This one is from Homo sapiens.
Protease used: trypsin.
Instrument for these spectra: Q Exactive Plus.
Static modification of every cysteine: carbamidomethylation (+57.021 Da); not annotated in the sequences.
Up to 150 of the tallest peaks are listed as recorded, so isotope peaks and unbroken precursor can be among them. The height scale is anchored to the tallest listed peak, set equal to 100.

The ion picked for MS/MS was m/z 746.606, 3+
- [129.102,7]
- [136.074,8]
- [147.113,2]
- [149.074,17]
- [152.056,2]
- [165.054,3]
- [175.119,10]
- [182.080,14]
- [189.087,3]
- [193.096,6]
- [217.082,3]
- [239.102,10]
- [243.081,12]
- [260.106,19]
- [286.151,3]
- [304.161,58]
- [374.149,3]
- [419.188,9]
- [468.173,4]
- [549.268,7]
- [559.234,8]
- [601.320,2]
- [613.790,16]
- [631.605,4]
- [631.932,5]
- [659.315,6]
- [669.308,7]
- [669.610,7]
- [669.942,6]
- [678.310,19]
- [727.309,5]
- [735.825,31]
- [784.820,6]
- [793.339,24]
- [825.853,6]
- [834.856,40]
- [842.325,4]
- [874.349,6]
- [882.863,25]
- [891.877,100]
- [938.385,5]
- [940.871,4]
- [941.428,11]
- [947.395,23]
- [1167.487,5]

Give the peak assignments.
175.119  y1
304.161  y2
419.188  y3
784.820  y12++
842.325  y13++
260.106  b2
374.149  b3
286.151  y2-H2O
941.428  y8-H3PO4
549.268  y9-H3PO4++
613.790  y10-H3PO4++
678.310  y11-H3PO4++
735.825  y12-H3PO4++
793.339  y13-H3PO4++
940.871  y15-H3PO4++
243.081  b2-NH3

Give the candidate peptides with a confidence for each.
MQNT[Phospho]DDEERPQLS[Phospho]DDER (confidence 99%)

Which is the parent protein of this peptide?
RNA polymerase-associated protein LEO1 (LEO1, Q8WVC0), residues 185 to 201.

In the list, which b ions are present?
b2 and b3.

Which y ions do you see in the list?
y1, y2, y3, y12 and y13.

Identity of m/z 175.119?
That peak, m/z 175.119, is y1: the last residue (R), charge 1+.